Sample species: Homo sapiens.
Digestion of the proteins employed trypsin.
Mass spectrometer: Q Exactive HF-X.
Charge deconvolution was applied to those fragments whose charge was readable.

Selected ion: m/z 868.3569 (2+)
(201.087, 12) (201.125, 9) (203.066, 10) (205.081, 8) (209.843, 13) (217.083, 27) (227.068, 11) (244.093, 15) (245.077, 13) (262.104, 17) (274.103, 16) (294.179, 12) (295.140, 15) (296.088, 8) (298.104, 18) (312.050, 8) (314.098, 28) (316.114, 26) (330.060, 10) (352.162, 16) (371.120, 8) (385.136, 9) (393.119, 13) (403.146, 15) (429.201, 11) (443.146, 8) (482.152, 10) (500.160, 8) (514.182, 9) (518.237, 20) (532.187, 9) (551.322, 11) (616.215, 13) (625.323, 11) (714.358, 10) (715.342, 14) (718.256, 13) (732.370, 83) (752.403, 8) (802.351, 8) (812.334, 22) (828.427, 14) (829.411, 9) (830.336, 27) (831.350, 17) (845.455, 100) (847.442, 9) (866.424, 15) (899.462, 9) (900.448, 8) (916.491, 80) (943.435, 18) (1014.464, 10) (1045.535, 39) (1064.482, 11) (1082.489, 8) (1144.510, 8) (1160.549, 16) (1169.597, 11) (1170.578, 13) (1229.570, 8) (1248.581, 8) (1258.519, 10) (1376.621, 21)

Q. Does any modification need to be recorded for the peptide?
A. Yes, specifically phosphorylation on S1.

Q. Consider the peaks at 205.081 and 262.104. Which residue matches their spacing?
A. The separation is 57.023, consistent with glycine (G) at residue mass 57.021.

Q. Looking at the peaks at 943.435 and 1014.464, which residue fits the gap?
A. The observed gap, 71.029, agrees with the residue mass of alanine (A), 71.037.

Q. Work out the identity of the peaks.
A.
205.08 → y2
262.10 → y3
393.12 → b3
830.34 → b8
943.44 → b9
1014.46 → b10
1258.52 → b12
244.09 → y3-H2O
295.14 → b3-H3PO4
352.16 → b4-H3PO4
616.22 → b6-H2O
732.37 → b8-H3PO4
812.33 → b8-H2O
845.46 → b9-H3PO4
916.49 → b10-H3PO4
1045.54 → b11-H3PO4
1160.55 → b12-H3PO4
1376.62 → b14-H3PO4
802.35 → a8
201.09 → internal AE
203.07 → internal DS
217.08 → internal SE
227.07 → internal ED-H2O
245.08 → internal ED
274.10 → internal SEG
298.10 → internal AED-H2O
316.11 → internal AED
403.15 → internal AEDS
429.20 → internal LAED

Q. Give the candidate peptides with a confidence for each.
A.
1) S(ph)PQGPSPVLAEDSEGEG (confidence 0.99)